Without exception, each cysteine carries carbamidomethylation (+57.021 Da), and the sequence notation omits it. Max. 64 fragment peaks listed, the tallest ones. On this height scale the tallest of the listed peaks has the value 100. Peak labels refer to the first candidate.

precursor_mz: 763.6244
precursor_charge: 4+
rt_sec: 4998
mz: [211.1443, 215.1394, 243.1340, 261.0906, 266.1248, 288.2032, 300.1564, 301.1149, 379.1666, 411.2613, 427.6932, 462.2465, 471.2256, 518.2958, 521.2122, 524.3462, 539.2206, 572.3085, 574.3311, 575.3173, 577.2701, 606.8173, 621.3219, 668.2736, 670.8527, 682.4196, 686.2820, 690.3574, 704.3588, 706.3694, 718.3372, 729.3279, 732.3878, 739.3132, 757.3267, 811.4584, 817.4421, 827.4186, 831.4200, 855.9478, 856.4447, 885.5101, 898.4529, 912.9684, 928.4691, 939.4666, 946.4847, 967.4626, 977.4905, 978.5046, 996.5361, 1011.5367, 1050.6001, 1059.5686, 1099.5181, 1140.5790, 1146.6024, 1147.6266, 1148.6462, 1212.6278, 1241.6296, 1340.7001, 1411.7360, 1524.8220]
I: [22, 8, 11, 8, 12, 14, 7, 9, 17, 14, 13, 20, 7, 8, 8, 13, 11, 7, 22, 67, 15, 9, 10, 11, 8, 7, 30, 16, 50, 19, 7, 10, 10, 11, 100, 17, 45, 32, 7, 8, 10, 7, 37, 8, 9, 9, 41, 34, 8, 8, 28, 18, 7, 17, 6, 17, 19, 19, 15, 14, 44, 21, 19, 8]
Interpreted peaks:
215.1394: internal EL-CO
243.1340: internal EL
261.0906: internal ME
266.1248: b2
300.1564: y7^3
301.1149: internal ENG
379.1666: b7^2
427.6932: b8^2
462.2465: y3
471.2256: internal PLME
521.2122: b5-H2O
539.2206: b5
577.2701: y4
621.3219: y10^2
668.2736: b6-H2O
670.8527: y11^2
690.3574: y5
706.3694: y12^2
729.3279: a7
739.3132: b7-H2O
757.3267: b7
827.4186: y6
855.9478: y15^2
856.4447: y15^2 isotope
898.4529: y7
912.9684: y16^2
939.4666: a9
967.4626: b9
977.4905: y17^2
1011.5367: y8
1140.5790: y9
1241.6296: y10
1340.7001: y11
1411.7360: y12
1524.8220: y13
Sequence: HQEGSFAPLMENGELAVTEIAHIDTWR
Confidence in the match: 99%
PTMs: none
Molecular formula: C134H203N37O43S
Share of listed intensity explained: 53%
Bonds covered: 19 of 26
Neutral mass: 3050.468 Da
Order not fixed by the main ion series: H1-Q2, E3-S5, F6-A7, G13-E14, T25-R27
Likely also present: IPTVISAEGQFSLELEGTELR (3+, m/z 763.74): b2 211.1443, y2 288.2032, b4 411.2613, y4 518.2958, b5 524.3462, y5 575.3173, y6 704.3588, b8 811.4584, y7 817.4421, y8 946.4847, b10 996.5361, y9 1059.5686, y10 1146.6024

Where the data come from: Apparently 1 µg total protein injected on a Q Exactive with a 12 cm column at room temperature; acetic acid may have been used in extraction. The digest was prepared with trypsin. Method used for fragmentation: HCD.